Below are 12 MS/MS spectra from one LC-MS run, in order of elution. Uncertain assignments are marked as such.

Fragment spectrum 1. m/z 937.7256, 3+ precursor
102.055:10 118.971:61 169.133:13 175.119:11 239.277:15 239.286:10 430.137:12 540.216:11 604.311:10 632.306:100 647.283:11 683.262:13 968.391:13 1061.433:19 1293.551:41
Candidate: [+229.1629]-SEGEPC[+57.0215]GDEGAEAPVEGDIHY[+79.9663]QR
Confidence: 0.90
Observed mass: 2810.155 Da; Stretches of unproven order: S1-E4, P5-D8, E9-A13, P14-E16, G17-I19, H20-Q22
Ions assigned:
102.055  E immonium
175.119  y1
430.137  internal PC[+57.0215]GD
540.216  y8-18^2+
604.311  a4
632.306  b4
647.283  y10^2+
683.262  y4
968.391  y7
1061.433  b8
1293.551  y10

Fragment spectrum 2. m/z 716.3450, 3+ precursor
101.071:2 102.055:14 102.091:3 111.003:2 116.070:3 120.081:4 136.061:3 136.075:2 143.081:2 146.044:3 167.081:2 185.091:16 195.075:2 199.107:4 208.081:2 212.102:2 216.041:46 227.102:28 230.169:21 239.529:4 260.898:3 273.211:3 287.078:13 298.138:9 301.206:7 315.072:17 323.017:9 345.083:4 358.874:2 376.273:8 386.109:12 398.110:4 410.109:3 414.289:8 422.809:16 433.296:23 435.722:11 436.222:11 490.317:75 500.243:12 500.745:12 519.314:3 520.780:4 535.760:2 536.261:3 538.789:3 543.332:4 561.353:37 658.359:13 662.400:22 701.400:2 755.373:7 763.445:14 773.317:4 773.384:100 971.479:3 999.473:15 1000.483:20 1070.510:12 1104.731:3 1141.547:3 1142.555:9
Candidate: [+229.1629]-ALEDDPEAAY[+79.9663]TTAGGK[+229.1629]
Confidence: 0.99
Observed mass: 2146.013 Da; Stretches of unproven order: P6-E7
Ions assigned:
102.055  E immonium
136.075  Y immonium
143.081  internal AA
199.107  internal PE-28
216.041  Y(ph) immonium
227.102  internal PE
230.169  cleaved tag
273.211  a1
287.078  internal AY[+79.9663]-28
298.138  internal PEA
301.206  b1
315.072  internal AY[+79.9663]
345.083  internal Y[+79.9663]T
376.273  y1
386.109  internal AAY[+79.9663]
414.289  b2
433.296  y2
490.317  y3
543.332  b3
561.353  y4
658.359  b4
662.400  y5
755.373  b5-18
763.445  y6
773.384  b5
971.479  a7
999.473  b7
1070.510  b8
1141.547  b9

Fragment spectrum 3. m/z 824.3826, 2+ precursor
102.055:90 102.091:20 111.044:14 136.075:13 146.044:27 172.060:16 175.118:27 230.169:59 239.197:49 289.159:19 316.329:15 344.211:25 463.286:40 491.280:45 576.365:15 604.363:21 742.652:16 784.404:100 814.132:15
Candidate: [+229.1629]-NFITQGPY[+79.9663]ENR
Confidence: 0.65
Alternatives: [+229.1629]-NFIT[+79.9663]QGPYENR, 0.20
Same sequence; the site is what is uncertain.
Observed mass: 1646.751 Da
Ions assigned for the leading candidate:
102.055  E immonium
136.075  Y immonium
175.118  y1
230.169  cleaved tag
289.159  y2
344.211  b1
463.286  a2
491.280  b2
576.365  a3
604.363  b3

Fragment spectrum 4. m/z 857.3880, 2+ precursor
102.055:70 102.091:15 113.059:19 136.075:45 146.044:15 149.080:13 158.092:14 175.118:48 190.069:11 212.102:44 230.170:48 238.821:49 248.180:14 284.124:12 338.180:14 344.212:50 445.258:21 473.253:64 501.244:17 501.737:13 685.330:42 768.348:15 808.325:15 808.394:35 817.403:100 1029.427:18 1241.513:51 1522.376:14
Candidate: [+229.1629]-NEPDY[+79.9663]ATLYYR
Confidence: 0.90
Alternatives: [+229.1629]-NEPDYAT[+79.9663]LYYR, 0.05
Same sequence; the site is what is uncertain.
Observed mass: 1712.761 Da; Stretches of unproven order: P3-D4, Y5-L8
Ions assigned for the leading candidate:
102.055  E immonium
136.075  Y immonium
158.092  y1-17
175.118  y1
230.170  cleaved tag
338.180  y2
344.212  b1
445.258  a2
473.253  b2
501.244  y3
685.330  b4
808.394  prec-98^2+
1029.427  y7
1241.513  y9

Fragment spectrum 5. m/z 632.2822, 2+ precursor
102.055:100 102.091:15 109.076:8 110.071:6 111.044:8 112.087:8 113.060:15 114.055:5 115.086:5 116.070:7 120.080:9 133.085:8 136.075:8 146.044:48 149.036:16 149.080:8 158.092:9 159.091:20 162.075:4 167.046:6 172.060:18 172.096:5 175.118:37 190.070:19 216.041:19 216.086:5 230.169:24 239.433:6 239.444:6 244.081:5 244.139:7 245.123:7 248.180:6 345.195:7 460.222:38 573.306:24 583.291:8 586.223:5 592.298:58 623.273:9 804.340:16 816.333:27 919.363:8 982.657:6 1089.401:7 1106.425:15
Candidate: [+229.1629]-DDIY[+79.9663]WSR
Confidence: 0.99
Observed mass: 1262.550 Da; Stretches of unproven order: W5-S6
Ions assigned:
112.087  R-17 immonium
136.075  Y immonium
158.092  y1-17
159.091  W immonium
175.118  y1
216.041  Y(ph) immonium
230.169  cleaved tag
244.139  y2-18
245.123  y2-17
345.195  b1
460.222  b2
573.306  b3
583.291  prec-98^2+
623.273  prec-18^2+
804.340  y5
816.333  b4
919.363  y6

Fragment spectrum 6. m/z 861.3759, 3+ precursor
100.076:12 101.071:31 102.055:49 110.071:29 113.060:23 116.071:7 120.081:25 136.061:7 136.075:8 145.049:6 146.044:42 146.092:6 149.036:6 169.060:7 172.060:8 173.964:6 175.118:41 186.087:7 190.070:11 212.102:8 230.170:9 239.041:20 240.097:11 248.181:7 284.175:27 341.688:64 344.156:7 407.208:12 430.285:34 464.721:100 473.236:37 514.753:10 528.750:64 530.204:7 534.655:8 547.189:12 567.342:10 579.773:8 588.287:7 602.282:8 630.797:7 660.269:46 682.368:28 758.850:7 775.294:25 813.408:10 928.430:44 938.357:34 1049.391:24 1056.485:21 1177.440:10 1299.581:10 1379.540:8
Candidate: [+229.1629]-TVHDMDQFGQQQYDIY[+79.9663]ER
Confidence: 0.99
Observed mass: 2581.106 Da; Stretches of unproven order: T1-V2, Y16-E17
Ions assigned:
101.071  Q immonium
102.055  E immonium
110.071  H immonium
120.081  F immonium
136.075  Y immonium
175.118  y1
186.087  internal GQ
230.170  cleaved tag
284.175  b3^2+
341.688  b4^2+
407.208  b5^2+
430.285  b2
464.721  b6^2+
528.750  b7^2+
547.189  y3
567.342  b3
602.282  b8^2+
630.797  b9^2+
660.269  y4
682.368  b4
758.850  b11^2+
775.294  y5
813.408  b5
928.430  b6
938.357  y6
1049.391  y7-17
1056.485  b7
1177.440  y8-17
1379.540  y10

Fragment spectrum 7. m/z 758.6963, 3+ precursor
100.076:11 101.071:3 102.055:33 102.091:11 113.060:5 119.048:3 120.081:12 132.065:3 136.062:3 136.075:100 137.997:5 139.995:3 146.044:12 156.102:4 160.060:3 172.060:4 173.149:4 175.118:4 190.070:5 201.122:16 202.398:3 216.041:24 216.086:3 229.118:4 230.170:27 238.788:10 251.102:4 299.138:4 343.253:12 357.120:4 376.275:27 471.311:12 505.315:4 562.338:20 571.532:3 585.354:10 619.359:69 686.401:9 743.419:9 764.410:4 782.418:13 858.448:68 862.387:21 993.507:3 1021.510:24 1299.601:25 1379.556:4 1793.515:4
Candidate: [+229.1629]-IQNTGDYY[+79.9663]DLYGGEK[+229.1629]
Confidence: 0.65
Alternatives: [+229.1629]-IQNTGDYYDLY[+79.9663]GGEK[+229.1629], 0.30
Same sequence; the site is what is uncertain.
Observed mass: 2273.067 Da
Ions assigned for the leading candidate:
101.071  Q immonium
102.055  E immonium
136.075  Y immonium
201.122  internal DL-28
216.041  Y(ph) immonium
229.118  internal DL
230.170  cleaved tag
343.253  b1
376.275  y1
471.311  b2
505.315  y2
562.338  y3
585.354  b3
619.359  y4
686.401  b4
743.419  b5
764.410  y5-18
782.418  y5
858.448  b6
993.507  y7-17
1021.510  b7
1379.556  b9

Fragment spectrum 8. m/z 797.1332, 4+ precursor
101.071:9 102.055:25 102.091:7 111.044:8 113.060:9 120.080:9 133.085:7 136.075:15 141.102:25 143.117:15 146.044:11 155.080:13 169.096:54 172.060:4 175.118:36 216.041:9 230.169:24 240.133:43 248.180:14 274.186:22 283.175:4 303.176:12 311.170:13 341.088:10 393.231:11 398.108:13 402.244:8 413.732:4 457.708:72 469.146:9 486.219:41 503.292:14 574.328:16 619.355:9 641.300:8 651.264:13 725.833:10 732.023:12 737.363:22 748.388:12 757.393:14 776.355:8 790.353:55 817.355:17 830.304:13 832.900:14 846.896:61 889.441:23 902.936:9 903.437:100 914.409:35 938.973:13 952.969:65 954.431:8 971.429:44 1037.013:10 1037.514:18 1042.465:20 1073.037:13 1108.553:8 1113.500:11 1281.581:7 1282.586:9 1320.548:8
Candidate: [+229.1629]-YAASDSEPERDELLVPAAAGPY[+79.9663]ATVQR
Confidence: 0.99
Observed mass: 3184.504 Da; Stretches of unproven order: A2-D5, S6-D11, P16-A17
Ions assigned:
101.071  Q immonium
102.055  E immonium
136.075  Y immonium
141.102  internal PA-28
155.080  internal GP
169.096  internal PA
175.118  y1
216.041  Y(ph) immonium
230.169  cleaved tag
240.133  internal PAA
303.176  y2
311.170  internal PAAA
341.088  internal PY[+79.9663]
393.231  b1
398.108  internal GPY[+79.9663]
402.244  y3
457.708  y7^2+
469.146  internal AGPY[+79.9663]
486.219  y8^2+
503.292  y4
574.328  y5
641.300  y12^2+
725.833  b11^2+
737.363  b5
790.353  b12^2+
817.355  y6
846.896  b13^2+
903.437  b14^2+
914.409  y7
952.969  b15^2+
971.429  y8
1037.013  b17^2+
1037.514  b17^2+ M+1
1042.465  y9
1113.500  y10
1281.581  y12
1282.586  y12 M+1

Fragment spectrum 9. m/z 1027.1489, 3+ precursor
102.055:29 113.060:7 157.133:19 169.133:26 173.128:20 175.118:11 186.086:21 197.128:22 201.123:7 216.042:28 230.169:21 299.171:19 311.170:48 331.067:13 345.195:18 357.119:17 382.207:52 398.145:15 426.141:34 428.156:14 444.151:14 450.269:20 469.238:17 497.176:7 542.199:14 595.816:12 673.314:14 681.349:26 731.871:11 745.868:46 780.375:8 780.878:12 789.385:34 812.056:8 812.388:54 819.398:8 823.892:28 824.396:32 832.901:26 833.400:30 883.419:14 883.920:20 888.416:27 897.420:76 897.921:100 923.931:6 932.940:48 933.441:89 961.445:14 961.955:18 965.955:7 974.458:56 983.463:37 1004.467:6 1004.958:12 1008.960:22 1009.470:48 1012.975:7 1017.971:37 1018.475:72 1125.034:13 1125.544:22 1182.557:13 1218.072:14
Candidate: [+229.1629]-DK[+229.1629]EETEGNESSEATSPVNAIY[+79.9663]SLA
Confidence: 0.70
Alternatives: [+229.1629]-DK[+229.1629]EETEGNESSEATS[+79.9663]PVNAIYSLA, 0.15
Same sequence; the site is what is uncertain.
Observed mass: 3078.425 Da
Ions assigned for the leading candidate:
102.055  E immonium
169.133  internal PV-28
173.128  internal SL-28
186.086  internal NA
197.128  internal PV
201.123  internal SL
216.042  Y(ph) immonium
230.169  cleaved tag
299.171  internal NAI
311.170  internal PVN
331.067  internal Y[+79.9663]S
345.195  b1
357.119  internal IY[+79.9663]
382.207  internal PVNA
426.141  internal IY[+79.9663]S-18
428.156  internal AIY[+79.9663]
444.151  internal IY[+79.9663]S
542.199  internal NAIY[+79.9663]
595.816  b6^2+
681.349  b8^2+
745.868  b9^2+
780.375  b10-18^2+
780.878  b10-17^2+
789.385  b10^2+
823.892  b11-18^2+
824.396  b11-18^2+ M+1
832.901  b11^2+
833.400  b11^2+ M+1
888.416  b12-18^2+
897.420  b12^2+
897.921  b12^2+ M+1
923.931  b13-18^2+
932.940  b13^2+
933.441  b13^2+ M+1
974.458  b14-18^2+
983.463  b14^2+
1009.470  y9-18
1017.971  b15-18^2+
1018.475  b15-17^2+
1125.034  b17^2+
1125.544  b17^2+ M+1

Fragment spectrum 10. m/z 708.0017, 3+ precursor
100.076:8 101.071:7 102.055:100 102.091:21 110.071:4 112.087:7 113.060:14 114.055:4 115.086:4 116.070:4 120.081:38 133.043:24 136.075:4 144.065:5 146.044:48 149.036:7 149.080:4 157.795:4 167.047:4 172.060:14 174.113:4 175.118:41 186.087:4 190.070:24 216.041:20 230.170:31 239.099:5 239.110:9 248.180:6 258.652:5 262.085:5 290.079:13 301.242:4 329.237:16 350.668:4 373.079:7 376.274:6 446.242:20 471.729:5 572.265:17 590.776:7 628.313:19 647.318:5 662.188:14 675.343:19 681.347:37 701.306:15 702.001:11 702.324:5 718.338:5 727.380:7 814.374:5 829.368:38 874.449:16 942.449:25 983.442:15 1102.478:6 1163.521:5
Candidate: [+229.1629]-VY[+79.9663]EQLC[+57.0215]EFVEANRR
Confidence: 0.99
Observed mass: 2120.983 Da; Stretches of unproven order: F8-E10, A11-R13
Ions assigned:
101.071  Q immonium
102.055  E immonium
112.087  R-17 immonium
120.081  F immonium
133.043  C(cam) immonium
136.075  Y immonium
175.118  y1
216.041  Y(ph) immonium
230.170  cleaved tag
258.652  y4^2+
301.242  a1
329.237  b1
446.242  y7^2+
572.265  b2
590.776  y9^2+
628.313  y5-17
647.318  y10^2+
675.343  prec-98^3+
701.306  b3
702.001  prec-18^3+
702.324  prec-17^3+
727.380  y6-17
829.368  b4
874.449  y7-17
942.449  b5
1102.478  b6
1163.521  y9-17

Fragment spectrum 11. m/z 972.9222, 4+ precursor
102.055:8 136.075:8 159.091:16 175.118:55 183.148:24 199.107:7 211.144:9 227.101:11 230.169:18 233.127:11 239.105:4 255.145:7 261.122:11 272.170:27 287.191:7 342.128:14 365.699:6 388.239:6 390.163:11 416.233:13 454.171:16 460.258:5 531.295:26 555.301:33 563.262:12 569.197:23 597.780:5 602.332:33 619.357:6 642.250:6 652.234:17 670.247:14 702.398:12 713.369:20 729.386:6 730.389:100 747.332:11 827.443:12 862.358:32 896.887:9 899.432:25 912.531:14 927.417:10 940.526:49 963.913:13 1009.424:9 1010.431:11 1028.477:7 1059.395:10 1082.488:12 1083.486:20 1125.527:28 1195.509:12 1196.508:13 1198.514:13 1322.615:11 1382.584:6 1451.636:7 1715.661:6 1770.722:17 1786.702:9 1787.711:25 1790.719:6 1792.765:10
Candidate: [+229.1629]-ETAAQPLPLY[+79.9663]DTPYEPEDEGAS[+79.9663]PEGEGTPWPR
Confidence: 0.40
Alternatives: [+229.1629]-ETAAQPLPLYDT[+79.9663]PYEPEDEGAS[+79.9663]PEGEGTPWPR, 0.30; [+229.1629]-ETAAQPLPLYDTPY[+79.9663]EPEDEGAS[+79.9663]PEGEGTPWPR, 0.25
Same sequence; the site is what is uncertain.
Observed mass: 3887.660 Da
Ions assigned for the leading candidate:
102.055  E immonium
136.075  Y immonium
159.091  W immonium
175.118  y1
183.148  internal PL-28
199.107  internal TP
211.144  internal PL
227.101  internal EP
230.169  cleaved tag
233.127  internal PY-28
255.145  y2-17
261.122  internal PY
272.170  y2
342.128  internal PED
390.163  internal PYE
454.171  internal PLY[+79.9663]
460.258  b2
531.295  b3
555.301  y4
563.262  y10^2+
569.197  internal PLY[+79.9663]D
597.780  y11-98^2+
602.332  b4
670.247  internal PLY[+79.9663]DT
702.398  a5
713.369  y6
730.389  b5
827.443  b6
896.887  y17-98^2+
899.432  y8
912.531  a7
940.526  b7
1028.477  y9
1125.527  y10
1322.615  y13-98
1451.636  y14-98
1792.765  y17-98

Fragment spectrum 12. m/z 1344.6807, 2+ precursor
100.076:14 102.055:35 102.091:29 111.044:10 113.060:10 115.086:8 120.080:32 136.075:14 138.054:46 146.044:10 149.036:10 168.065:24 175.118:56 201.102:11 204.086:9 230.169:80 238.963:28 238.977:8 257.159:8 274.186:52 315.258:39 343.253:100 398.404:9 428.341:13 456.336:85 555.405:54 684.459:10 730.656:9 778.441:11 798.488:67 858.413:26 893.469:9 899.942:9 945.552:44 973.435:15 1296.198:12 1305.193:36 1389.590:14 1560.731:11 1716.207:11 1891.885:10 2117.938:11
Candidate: [+229.1629]-LIVQDFILEATQDDY[+79.9663]VLEVR
Confidence: 0.85
Observed mass: 2687.347 Da; Stretches of unproven order: Q4-D5, I7-D13, Y15-E18
Ions assigned:
102.055  E immonium
120.080  F immonium
136.075  Y immonium
175.118  y1
230.169  cleaved tag
257.159  y2-17
274.186  y2
315.258  a1
343.253  b1
428.341  a2
456.336  b2
555.405  b3
798.488  b5
858.413  y6
945.552  b6
973.435  y7

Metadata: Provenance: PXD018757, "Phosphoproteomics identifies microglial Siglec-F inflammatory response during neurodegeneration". The sample analysed here came from Mus musculus. Experimental condition: method: TMT labelled, phosphopeptide enrichment, LC-MS/MS; extract: phosphotyrosine enrichment. The proteins had been digested by trypsin. Frag. method: HCD.